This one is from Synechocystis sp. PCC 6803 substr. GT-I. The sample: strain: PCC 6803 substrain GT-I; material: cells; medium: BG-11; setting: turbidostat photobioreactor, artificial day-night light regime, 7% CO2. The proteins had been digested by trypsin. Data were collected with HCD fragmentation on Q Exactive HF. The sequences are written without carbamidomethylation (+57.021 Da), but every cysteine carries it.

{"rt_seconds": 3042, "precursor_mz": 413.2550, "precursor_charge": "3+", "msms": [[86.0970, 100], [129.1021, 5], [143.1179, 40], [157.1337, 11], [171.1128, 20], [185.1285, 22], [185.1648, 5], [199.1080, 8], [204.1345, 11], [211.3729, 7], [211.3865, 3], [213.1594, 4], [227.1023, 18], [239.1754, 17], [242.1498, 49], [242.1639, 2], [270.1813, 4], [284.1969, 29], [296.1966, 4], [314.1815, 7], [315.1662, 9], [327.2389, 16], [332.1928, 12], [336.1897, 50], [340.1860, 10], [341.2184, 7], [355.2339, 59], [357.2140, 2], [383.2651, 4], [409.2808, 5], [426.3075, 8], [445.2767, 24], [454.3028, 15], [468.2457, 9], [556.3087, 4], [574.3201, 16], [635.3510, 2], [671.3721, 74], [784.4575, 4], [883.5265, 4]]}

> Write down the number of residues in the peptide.
Number of residues: 12.

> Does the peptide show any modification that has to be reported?
Negative.

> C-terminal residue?
Lysine (K)

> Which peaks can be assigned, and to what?
204.1345 y2, 332.1928 y3, 445.2767 y4, 574.3201 y5, 671.3721 y6, 336.1897 y6++, 784.4575 y7, 883.5265 y8, 171.1128 b2, 242.1498 b3, 355.2339 b4, 454.3028 b5, 129.1021 y1-H2O, 314.1815 y3-H2O, 315.1662 y3-NH3, 556.3087 y5-H2O, 143.1179 a2, 327.2389 a4, 426.3075 a5, 157.1337 int AL-CO, 185.1285 int AL, 185.1648 int LV-CO, 199.1080 int PE-CO, 213.1594 int LV, 227.1023 int PE, 284.1969 int VAL, 340.1860 int IPE, 383.2651 int VALV, 468.2457 int PELQ, 86.0970 immonium L/I

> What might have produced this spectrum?
AVALVIPELQGK - 0.99

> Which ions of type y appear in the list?
y2, y3, y4, y5, y6, y7 and y8.

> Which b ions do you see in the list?
b2, b3, b4 and b5.

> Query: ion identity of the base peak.
m/z 86.0970 is immonium L/I: the immonium ion of leucine or isoleucine.

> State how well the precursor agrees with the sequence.
The calculated m/z comes out at 413.2553, for an error of -0.8 ppm.